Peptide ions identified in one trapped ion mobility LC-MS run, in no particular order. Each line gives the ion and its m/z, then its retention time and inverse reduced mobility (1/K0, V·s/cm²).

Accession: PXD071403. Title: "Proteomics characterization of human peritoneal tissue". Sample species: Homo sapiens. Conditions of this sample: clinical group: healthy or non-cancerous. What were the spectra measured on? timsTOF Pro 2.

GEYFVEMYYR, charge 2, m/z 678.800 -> 1/K0 1.017, RT 57.8 min
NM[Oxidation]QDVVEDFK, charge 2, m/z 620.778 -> 1/K0 0.928, RT 30.4 min
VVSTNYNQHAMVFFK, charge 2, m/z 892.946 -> 1/K0 1.140, RT 43.7 min
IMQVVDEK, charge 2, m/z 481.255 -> 1/K0 0.819, RT 17.9 min
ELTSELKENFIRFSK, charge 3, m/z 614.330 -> 1/K0 0.873, RT 54.5 min
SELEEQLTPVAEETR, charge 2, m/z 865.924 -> 1/K0 1.085, RT 41.7 min
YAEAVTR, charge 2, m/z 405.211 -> 1/K0 0.767, RT 6.6 min
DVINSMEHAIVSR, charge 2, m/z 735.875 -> 1/K0 1.051, RT 59.9 min
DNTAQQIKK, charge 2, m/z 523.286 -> 1/K0 0.834, RT 3.5 min
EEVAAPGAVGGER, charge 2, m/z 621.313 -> 1/K0 0.912, RT 15.0 min
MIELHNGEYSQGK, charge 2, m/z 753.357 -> 1/K0 1.041, RT 18.4 min
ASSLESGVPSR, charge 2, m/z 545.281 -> 1/K0 0.868, RT 14.5 min
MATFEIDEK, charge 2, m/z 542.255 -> 1/K0 0.891, RT 34.6 min
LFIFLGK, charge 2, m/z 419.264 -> 1/K0 0.770, RT 65.2 min
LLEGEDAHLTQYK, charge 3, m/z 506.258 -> 1/K0 0.851, RT 27.7 min
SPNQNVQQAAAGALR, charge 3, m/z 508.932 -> 1/K0 0.798, RT 27.2 min
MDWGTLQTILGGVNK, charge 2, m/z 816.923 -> 1/K0 1.050, RT 80.5 min
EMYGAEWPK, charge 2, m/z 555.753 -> 1/K0 0.862, RT 37.5 min
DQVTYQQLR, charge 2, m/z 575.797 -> 1/K0 0.897, RT 21.7 min
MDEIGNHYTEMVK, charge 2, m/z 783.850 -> 1/K0 1.082, RT 30.7 min
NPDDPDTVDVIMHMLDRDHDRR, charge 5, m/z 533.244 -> 1/K0 0.794, RT 65.3 min
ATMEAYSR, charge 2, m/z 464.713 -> 1/K0 0.807, RT 9.7 min
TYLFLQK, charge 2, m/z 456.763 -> 1/K0 0.804, RT 44.0 min
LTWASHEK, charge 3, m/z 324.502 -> 1/K0 0.687, RT 10.2 min
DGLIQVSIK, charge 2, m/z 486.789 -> 1/K0 0.836, RT 46.1 min
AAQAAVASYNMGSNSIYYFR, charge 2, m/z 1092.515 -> 1/K0 1.208, RT 59.5 min
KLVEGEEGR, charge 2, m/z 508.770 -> 1/K0 0.878, RT 4.9 min
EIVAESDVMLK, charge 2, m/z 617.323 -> 1/K0 0.944, RT 39.9 min
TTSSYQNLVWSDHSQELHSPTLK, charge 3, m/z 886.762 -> 1/K0 1.043, RT 45.2 min
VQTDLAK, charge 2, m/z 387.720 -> 1/K0 0.770, RT 6.1 min
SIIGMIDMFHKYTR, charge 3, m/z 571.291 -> 1/K0 0.831, RT 68.5 min
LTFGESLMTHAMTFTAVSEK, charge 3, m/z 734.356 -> 1/K0 0.912, RT 71.8 min
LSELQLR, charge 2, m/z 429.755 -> 1/K0 0.811, RT 27.5 min
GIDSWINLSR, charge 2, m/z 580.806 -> 1/K0 0.870, RT 61.9 min
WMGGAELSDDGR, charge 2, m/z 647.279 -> 1/K0 0.935, RT 34.6 min
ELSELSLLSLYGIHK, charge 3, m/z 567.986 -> 1/K0 0.903, RT 70.4 min